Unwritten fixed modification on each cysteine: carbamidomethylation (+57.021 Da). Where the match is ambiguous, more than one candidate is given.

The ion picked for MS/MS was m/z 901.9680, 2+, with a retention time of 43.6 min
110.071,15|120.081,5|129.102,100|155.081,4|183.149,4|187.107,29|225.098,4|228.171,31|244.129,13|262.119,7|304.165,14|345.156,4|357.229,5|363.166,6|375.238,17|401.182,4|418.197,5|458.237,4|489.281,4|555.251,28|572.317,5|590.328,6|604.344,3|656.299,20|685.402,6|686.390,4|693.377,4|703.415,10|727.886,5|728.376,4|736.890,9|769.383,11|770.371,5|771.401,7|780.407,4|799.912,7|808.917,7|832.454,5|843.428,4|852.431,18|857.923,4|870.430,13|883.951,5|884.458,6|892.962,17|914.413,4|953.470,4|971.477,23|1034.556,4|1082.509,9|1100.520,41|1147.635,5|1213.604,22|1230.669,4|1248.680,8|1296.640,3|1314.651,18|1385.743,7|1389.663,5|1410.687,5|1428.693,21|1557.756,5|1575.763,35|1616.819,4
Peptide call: VKFNTIETTLTHSSGPA
Chance of being right: 0.99
Monoisotopic mass: 1801.9210 Da
Mass error: +0.2 ppm
Bond coverage: 15 of 16
Precursor neutral mass: 1801.921 Da
Order not shown by the fragments: P16-A17
Explained peaks: y(2) = 187.107, y(3) = 244.129, y(5) = 418.197, y(6) = 555.251, y(7) = 656.299, y(8) = 769.383, y(9) = 870.430, y(10) = 971.477, y(11) = 1100.520, y(12) = 1213.604, y(13) = 1314.651, y(14) = 1428.693, y(15) = 1575.763, y(16)^2+ = 852.431, b(2) = 228.171, b(3) = 375.238, b(4) = 489.281, b(5) = 590.328, b(6) = 703.415, b(7) = 832.454, b(9) = 1034.556, b(10) = 1147.635, b(11) = 1248.680, b(12) = 1385.743, b(12)^2+ = 693.377, b(13)^2+ = 736.890, b(14)^2+ = 780.407, b(15) = 1616.819, b(15)^2+ = 808.917, y(10)-18 = 953.470, y(11)-18 = 1082.509, y(13)-18 = 1296.640, y(14)-18 = 1410.687, y(15)-18 = 1557.756, y(16)-18^2+ = 843.428, b(3)-18 = 357.229, b(5)-18 = 572.317, b(6)-18 = 685.402, b(6)-17 = 686.390, b(11)-18 = 1230.669, b(13)-18^2+ = 727.886, b(13)-17^2+ = 728.376, b(14)-18^2+ = 771.401, b(15)-18^2+ = 799.912, prec-18^2+ = 892.962, internal-GP = 155.081, internal-HS = 225.098, internal-FN = 262.119, internal-FNT-18 = 345.156, internal-FNT = 363.166, imm. H = 110.071, imm. F = 120.081

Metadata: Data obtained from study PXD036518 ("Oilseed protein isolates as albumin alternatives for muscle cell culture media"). Sample details: organism: Brassica napus; material: rapeseed protein isolate; extract: alkaline extraction, acid precipitation, soluble at pH 7.2, ultrafiltration 3 kDa. The proteins were cleaved with trypsin. Mass spectrometer Orbitrap Exploris 480, fragmentation HCD.